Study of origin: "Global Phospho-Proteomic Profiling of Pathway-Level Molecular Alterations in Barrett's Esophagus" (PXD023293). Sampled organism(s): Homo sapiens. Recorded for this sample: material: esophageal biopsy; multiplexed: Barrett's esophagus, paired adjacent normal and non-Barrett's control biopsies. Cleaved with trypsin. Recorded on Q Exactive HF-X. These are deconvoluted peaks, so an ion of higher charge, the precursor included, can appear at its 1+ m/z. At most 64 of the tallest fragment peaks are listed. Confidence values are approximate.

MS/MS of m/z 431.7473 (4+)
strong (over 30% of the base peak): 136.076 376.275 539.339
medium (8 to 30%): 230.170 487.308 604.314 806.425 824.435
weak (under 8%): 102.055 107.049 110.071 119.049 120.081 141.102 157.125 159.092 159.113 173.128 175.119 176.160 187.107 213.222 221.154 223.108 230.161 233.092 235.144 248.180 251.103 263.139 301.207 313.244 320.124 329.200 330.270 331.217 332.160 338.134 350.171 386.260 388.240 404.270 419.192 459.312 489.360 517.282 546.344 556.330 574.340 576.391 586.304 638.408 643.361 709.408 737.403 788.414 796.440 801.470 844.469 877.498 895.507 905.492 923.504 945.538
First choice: K[TMT6plex]ESYSVYVYK[TMT6plex], 95%
Modifications: a TMT 6/10/11-plex tag on K1 and a TMT 6/10/11-plex tag on K10; Elemental formula: C76[13C]8H128N14[15N]2O22; Monoisotopic mass: 1722.9598 Da; Explained intensity: 80%; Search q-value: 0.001; Residues the ladder does not order: K1-E2
Peaks accounted for:
immonium E: 102.055
immonium Y: 136.076
internal SV-CO: 159.113
internal SV: 187.107
internal SY-CO: 223.108
whole tag: 230.170
internal SY-H2O: 233.092
internal VY-CO: 235.144
internal SY: 251.103
internal VY: 263.139
internal SYS-H2O: 320.124
a1: 330.270
internal YSV-H2O: 332.160
internal SYS: 338.134
internal YSV: 350.171
y1: 376.275
a2: 459.312
b2: 487.308
y2: 539.339
a3: 546.344
b3-H2O: 556.330
b3: 574.340
y3: 638.408
a4: 709.408
b4: 737.403
a5: 796.440
y4: 801.470
b5-H2O: 806.425
b5: 824.435
a6: 895.507
b6-H2O: 905.492
b6: 923.504